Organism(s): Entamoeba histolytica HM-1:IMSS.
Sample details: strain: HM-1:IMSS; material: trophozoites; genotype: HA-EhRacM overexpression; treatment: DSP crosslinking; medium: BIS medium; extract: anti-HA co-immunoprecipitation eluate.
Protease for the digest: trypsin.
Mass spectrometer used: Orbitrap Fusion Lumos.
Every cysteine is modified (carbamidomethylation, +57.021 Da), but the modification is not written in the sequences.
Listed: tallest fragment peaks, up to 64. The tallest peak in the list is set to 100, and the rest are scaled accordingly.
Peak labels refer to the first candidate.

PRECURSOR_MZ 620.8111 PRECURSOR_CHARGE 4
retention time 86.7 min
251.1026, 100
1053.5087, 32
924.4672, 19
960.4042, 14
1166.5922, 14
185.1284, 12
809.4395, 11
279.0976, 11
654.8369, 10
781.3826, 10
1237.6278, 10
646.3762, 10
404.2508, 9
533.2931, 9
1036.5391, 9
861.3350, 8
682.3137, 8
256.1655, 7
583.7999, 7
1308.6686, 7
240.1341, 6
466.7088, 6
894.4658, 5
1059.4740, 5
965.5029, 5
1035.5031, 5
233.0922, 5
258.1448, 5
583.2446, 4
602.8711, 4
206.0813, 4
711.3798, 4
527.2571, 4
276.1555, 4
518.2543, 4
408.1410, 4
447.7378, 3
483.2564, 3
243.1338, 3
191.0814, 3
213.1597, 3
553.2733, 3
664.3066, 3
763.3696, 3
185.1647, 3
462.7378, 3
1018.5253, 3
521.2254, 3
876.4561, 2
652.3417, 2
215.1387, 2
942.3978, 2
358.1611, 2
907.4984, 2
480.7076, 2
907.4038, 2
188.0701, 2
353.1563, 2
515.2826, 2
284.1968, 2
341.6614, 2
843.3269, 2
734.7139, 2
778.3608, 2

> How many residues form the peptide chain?
It contains 21 residues.

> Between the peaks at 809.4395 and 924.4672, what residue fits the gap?
They sit 115.0277 apart, and that matches aspartate (D) (residue mass 115.0269).

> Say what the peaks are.
y2+ +EK = 276.1555; y3+ +K = 404.2508; y4+ +E = 533.2931; y5+ +L = 646.3762; y6+ +Y = 809.4395; y7+ +D = 924.4672; y7++ = 462.7378; y8+ +E = 1053.5087; y8++ = 527.2571; y9+ +I = 1166.5922; y9++ = 583.7999; y10+ +A = 1237.6278; y11+ +A = 1308.6686; y11++ = 654.8369; y12++ +L = 711.3798; y19+++ = 734.7139; b2+ +DY = 279.0976; b3+ +E = 408.1410; b7+ = 861.3350; b8+ +V = 960.4042; b8++ = 480.7076; b9+ +V = 1059.4740; y2-H2O+ = 258.1448; y4-H2O+ = 515.2826; y8-H2O+ = 1035.5031; y8-H2O++ = 518.2543; b7-H2O+ = 843.3269; b8-H2O+ = 942.3978; a2+ = 251.1026; int LA = 185.1284; int VL-CO = 185.1647; int VL = 213.1597; int IE-CO = 215.1387; int IE = 243.1338; int LAA = 256.1655; int VLA = 284.1968; int THN = 353.1563; int IED = 358.1611; int IEDY = 521.2254

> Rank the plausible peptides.
DYETTHNVVLAAIEDYLEKEK (near certain)

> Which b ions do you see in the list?
b2, b3, b7, b8 and b9.

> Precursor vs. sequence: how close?
With a calculated m/z of 620.8102, the error comes to +1.4 ppm.

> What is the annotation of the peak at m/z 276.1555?
For m/z 276.1555, the assignment is y2+: the last 2 residues (EK), charge 1+.